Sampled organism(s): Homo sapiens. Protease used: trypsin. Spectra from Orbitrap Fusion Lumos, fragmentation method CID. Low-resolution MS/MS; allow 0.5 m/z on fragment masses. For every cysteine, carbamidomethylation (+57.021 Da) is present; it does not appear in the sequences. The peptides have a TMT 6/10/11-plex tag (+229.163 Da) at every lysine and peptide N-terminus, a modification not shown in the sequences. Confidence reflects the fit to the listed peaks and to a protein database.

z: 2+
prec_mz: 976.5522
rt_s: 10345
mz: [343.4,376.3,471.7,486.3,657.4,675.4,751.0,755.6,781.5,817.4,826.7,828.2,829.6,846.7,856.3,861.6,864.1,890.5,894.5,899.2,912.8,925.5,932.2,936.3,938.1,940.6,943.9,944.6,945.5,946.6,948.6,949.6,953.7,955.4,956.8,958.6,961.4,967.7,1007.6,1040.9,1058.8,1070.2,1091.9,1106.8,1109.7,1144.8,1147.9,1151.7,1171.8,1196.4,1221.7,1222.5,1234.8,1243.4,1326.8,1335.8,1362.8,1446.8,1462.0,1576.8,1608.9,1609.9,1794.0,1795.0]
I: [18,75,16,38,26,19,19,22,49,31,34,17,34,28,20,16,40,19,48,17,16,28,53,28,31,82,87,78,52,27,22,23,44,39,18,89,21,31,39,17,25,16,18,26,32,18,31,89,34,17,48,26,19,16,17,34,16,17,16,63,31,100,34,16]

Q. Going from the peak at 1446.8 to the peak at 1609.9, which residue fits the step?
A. The match is tyrosine (Y): gap 163.1, residue mass 163.1.

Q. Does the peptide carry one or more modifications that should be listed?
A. No modifications to list.

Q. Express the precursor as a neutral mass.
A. It comes to 1951.090 Da, via (m/z − 1.00728) × 2.

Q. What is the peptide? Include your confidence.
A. LYCDLLVQQVDK
Estimated probability: 99%
Lower-ranked matches: none

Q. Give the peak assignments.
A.
1609.9: y11
376.3: y1
1576.8: b11
781.5: b4
894.5: b5
1007.6: b6
1171.8: y8
967.7: p-18(2+)
1106.8: b7
1058.8: y7
1234.8: b8
343.4: b1
1446.8: y10
1362.8: b9

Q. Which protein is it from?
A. Pleckstrin homology domain-containing family A member 8 (PLEKHA8, Q96JA3), residues 122 to 133.

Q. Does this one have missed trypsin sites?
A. Missed cleavages: none.